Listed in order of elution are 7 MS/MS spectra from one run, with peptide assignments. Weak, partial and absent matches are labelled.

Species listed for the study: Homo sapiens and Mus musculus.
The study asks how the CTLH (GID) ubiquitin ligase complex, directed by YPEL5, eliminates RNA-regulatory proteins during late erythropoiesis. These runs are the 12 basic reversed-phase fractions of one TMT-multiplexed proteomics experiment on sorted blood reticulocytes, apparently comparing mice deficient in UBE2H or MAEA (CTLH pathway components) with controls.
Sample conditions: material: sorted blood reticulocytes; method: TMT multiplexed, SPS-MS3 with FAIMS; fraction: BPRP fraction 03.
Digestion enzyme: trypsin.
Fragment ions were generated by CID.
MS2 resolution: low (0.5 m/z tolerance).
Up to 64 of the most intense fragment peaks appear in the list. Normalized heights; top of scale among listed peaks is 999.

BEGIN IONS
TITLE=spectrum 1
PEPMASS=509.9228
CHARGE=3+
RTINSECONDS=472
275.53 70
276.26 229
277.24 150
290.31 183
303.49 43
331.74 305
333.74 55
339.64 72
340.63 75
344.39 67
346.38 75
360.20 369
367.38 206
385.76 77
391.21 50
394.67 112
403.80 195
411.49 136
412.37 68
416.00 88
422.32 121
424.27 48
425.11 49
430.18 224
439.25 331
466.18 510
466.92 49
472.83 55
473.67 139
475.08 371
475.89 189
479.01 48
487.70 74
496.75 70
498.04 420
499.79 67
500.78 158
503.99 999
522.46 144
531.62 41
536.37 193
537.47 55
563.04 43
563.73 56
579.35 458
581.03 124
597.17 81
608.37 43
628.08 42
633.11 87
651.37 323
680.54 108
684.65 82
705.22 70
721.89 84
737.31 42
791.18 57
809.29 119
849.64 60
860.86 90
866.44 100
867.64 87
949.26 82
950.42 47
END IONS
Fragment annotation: 422.32: y3+, 536.37: y4+, 651.37: y5+, 809.29: y7+, 866.44: y8+, 475.08: y9++, 367.38: b1+, 579.35: b3+, 290.31: b3++, 331.74: b4++, 360.20: b5++, 403.80: b6++, 439.25: b7++, 503.99: precursor-H2O+++, 537.47: y4+ isotope
Best match: (tmt)-HVLT(-h2o)GSADNSC(cam)R [highly likely, 90%]
Modifications: a TMT 6/10/11-plex tag on the N-terminus, dehydration on T4 and carbamidomethylation on C11
Monoisotopic mass: 1526.7463 Da
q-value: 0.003
Order not shown by the fragments: V2-L3, S10-R12

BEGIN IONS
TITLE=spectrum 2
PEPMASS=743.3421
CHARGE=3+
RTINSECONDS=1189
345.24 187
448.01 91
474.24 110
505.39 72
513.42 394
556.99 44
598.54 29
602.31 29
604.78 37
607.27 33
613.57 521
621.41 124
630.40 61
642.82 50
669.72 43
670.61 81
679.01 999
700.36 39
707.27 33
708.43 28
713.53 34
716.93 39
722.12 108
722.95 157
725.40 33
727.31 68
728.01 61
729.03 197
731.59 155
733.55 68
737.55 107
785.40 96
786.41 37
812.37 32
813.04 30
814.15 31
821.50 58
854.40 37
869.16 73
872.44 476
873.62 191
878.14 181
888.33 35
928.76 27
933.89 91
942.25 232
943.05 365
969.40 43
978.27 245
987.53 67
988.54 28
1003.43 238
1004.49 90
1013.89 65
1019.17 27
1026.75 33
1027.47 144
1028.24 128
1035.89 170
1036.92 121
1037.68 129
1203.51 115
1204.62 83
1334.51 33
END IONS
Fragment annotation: none made
Best match: unidentified

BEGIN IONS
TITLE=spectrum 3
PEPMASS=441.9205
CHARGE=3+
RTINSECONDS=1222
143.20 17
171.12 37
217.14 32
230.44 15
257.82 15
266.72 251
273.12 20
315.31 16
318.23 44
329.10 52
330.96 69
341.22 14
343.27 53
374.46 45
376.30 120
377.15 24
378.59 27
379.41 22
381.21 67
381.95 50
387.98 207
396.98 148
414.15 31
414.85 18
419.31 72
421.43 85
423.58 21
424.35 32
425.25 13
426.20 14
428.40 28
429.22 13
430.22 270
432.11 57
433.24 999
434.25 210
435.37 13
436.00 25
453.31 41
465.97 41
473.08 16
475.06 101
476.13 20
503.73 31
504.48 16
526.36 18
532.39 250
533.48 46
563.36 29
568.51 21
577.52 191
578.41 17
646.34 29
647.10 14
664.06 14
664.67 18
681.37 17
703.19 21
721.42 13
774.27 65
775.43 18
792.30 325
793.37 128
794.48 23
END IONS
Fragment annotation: 376.30: y1+, 433.24: y2+, 217.14: y2++, 532.39: y3+, 266.72: y3++, 381.21: y5++, 453.31: y7++, 503.73: y8++, 577.52: y9++, 171.12: b2+, 318.23: b3+, 419.31: b4+, 563.36: b6+, 792.30: b8+, 396.98: b8++, 475.06: b10++, 646.34: b7-H2O+, 387.98: b8-H2O++, 377.15: y1+ isotope, 434.25: y2+ isotope, 533.48: y3+ isotope, 793.37: b8+ isotope
Best match: VAFTGSTQVGK(tmt) [almost certain, 99%]
Modifications: a TMT 6/10/11-plex tag on K11
Monoisotopic mass: 1322.7397 Da
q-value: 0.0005
From protein: Aldehyde dehydrogenase 1A1 (Aldh1a1, P24549)
Organism: Mus musculus
Order not shown by the fragments: V1-A2, G5-S6, T7-Q8

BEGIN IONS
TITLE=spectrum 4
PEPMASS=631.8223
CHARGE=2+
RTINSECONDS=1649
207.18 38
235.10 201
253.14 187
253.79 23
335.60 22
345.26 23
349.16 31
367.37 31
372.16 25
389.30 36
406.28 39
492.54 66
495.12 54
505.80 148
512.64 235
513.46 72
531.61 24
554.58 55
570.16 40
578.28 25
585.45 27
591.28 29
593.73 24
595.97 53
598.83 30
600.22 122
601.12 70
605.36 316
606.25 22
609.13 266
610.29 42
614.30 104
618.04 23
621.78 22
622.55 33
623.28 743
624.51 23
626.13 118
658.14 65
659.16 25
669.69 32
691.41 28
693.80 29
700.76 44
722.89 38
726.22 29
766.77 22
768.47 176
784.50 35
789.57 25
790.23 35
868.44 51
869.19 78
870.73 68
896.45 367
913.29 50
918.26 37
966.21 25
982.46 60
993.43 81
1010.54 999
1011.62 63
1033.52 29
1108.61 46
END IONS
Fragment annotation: 253.14: y2+, 345.26: b1+, 605.36: b3+, 768.47: b4+, 896.45: b5+, 1010.54: b6+, 235.10: y2-H2O+, 349.16: y3-H2O+, 993.43: b6-NH3+, 868.44: a5+, 606.25: b3+ isotope, 1011.62: b6+ isotope
Best match: (tmt)-DFIYQNPH [almost certain, 99%]
Modifications: a TMT 6/10/11-plex tag on the N-terminus
Monoisotopic mass: 1261.6294 Da
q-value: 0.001
Order not shown by the fragments: F2-I3, P7-H8

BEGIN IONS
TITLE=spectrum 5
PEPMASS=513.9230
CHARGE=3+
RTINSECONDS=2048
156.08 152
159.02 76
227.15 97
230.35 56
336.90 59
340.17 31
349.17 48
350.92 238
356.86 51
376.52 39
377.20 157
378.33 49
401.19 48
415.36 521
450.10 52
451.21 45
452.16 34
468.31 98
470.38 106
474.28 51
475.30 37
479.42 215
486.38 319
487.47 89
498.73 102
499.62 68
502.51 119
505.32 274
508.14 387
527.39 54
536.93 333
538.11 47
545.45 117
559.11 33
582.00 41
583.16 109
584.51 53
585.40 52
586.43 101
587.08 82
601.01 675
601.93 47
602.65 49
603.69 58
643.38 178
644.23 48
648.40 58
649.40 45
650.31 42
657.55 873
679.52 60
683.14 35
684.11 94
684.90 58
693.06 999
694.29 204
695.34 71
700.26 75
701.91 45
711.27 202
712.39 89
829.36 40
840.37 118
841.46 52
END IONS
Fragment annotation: 156.08: y1+, 227.15: y2+, 340.17: y3+, 468.31: y4+, 583.16: y5+, 711.27: y6+, 840.37: y7+, 377.20: b1+, 350.92: b3++, 829.36: b4+, 415.36: b4++, 479.42: b5++, 536.93: b6++, 601.01: b7++, 657.55: b8++, 693.06: b9++, 470.38: b5-H2O++, 349.17: a1+, 486.38: a2+, 508.14: precursor-H2O+++, 159.02: W immonium, 378.33: b1+ isotope, 712.39: y6+ isotope, 841.46: y7+ isotope
Best match: (tmt)-FHWEQDQIAH [almost certain, 99%]
Modifications: a TMT 6/10/11-plex tag on the N-terminus
Monoisotopic mass: 1538.7469 Da
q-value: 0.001
Order not shown by the fragments: H2-W3

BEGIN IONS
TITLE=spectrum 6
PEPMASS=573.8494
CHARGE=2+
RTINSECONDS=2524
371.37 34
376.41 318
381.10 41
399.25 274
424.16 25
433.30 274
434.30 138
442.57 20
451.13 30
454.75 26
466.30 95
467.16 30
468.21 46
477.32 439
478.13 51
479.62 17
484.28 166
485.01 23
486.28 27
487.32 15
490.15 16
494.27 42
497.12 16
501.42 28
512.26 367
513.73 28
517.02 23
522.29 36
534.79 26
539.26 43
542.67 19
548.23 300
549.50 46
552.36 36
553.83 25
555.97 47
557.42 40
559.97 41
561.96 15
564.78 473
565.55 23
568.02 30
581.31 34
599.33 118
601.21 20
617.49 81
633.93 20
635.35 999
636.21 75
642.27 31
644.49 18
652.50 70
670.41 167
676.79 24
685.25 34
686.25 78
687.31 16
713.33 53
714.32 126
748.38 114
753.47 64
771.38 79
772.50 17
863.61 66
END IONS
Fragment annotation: 376.41: y1+, 477.32: y2+, 548.23: y3+, 635.35: y4+, 748.38: y5+, 399.25: b4+, 512.26: b5+, 599.33: b6+, 670.41: b7+, 771.38: b8+, 381.10: b4-H2O+, 494.27: b5-H2O+, 581.31: b6-H2O+, 753.47: b8-H2O+, 484.28: a5+, 564.78: precursor-H2O++, 478.13: y2+ isotope, 636.21: y4+ isotope, 772.50: b8+ isotope
Best match: LGLDISATK(tmt) [almost certain, 99%]
Modifications: a TMT 6/10/11-plex tag on K9
Monoisotopic mass: 1145.6859 Da
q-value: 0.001
From protein: Phenylalanine--tRNA ligase beta subunit (Farsb, Q9WUA2)
Organism: Mus musculus
Order not shown by the fragments: L1-D4

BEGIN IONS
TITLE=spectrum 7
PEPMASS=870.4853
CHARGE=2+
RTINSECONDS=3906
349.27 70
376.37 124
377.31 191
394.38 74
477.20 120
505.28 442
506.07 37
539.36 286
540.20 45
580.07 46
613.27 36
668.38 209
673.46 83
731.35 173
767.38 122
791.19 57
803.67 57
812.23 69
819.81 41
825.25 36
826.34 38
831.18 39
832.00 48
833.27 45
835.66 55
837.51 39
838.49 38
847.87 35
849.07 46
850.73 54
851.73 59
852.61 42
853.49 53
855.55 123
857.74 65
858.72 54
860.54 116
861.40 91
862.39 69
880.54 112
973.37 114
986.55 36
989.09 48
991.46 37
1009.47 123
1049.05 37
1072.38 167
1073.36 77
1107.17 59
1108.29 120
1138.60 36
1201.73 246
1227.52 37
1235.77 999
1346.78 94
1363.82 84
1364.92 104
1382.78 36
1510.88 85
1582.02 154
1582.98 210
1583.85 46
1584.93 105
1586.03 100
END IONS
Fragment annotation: 376.37: y1+, 539.36: y2+, 668.38: y3+, 767.38: y4+, 880.54: y5+, 1009.47: y6+, 1138.60: y7+, 1235.77: y8+, 1363.82: y9+, 377.31: b1+, 505.28: b2+, 731.35: b4+, 860.54: b5+, 973.37: b6+, 1072.38: b7+, 1201.73: b8+, 1364.92: b9+, 991.46: y6-H2O+, 673.46: y9-H2O++, 349.27: a1+, 477.20: a2+, 1346.78: b9-H2O+ or y9-NH3+, 540.20: y2+ isotope, 1073.36: b7+ isotope
Best match: (tmt)-FQPEELVEYK(tmt) [almost certain, 99%]
Modifications: a TMT 6/10/11-plex tag on the N-terminus and a TMT 6/10/11-plex tag on K10
Monoisotopic mass: 1738.9547 Da
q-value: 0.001
From protein: Nucleoside diphosphate kinase A (Nme1, P15532)
Organism: Mus musculus
Order not shown by the fragments: none